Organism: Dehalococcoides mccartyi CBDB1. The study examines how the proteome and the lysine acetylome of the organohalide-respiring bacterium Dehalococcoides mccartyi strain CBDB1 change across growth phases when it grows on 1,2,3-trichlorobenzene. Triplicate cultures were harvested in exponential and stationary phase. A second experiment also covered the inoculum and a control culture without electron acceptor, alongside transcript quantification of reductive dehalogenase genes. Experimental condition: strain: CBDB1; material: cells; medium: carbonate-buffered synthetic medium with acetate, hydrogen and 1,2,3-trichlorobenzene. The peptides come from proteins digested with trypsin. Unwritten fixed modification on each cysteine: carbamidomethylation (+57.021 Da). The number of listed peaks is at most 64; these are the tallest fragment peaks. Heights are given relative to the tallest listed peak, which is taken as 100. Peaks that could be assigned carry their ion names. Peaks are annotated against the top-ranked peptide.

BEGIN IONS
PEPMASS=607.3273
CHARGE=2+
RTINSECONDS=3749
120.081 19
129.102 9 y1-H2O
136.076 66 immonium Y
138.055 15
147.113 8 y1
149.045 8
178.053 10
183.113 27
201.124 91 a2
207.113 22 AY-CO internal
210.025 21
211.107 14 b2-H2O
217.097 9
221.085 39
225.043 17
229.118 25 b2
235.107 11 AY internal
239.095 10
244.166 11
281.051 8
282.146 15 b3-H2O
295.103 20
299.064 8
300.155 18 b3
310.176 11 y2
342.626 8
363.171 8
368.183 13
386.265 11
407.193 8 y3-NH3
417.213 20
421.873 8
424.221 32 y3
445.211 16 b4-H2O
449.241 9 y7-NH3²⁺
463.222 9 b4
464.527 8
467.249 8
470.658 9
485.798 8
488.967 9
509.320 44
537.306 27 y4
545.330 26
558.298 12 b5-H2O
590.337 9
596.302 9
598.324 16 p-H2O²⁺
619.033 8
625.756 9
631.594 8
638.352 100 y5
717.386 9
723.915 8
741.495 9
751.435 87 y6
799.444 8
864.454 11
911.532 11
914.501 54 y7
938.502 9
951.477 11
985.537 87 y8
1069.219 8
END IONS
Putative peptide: EVAYLTINYK
Confidence: firm
Molecular formula: C57H88N12O17; Intensity explained: 59%; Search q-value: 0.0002; From protein: Conserved domain protein (cbdbB27, A0A916KN22); Protein's organism: Dehalococcoides mccartyi; Neutral mass: 1212.640 Da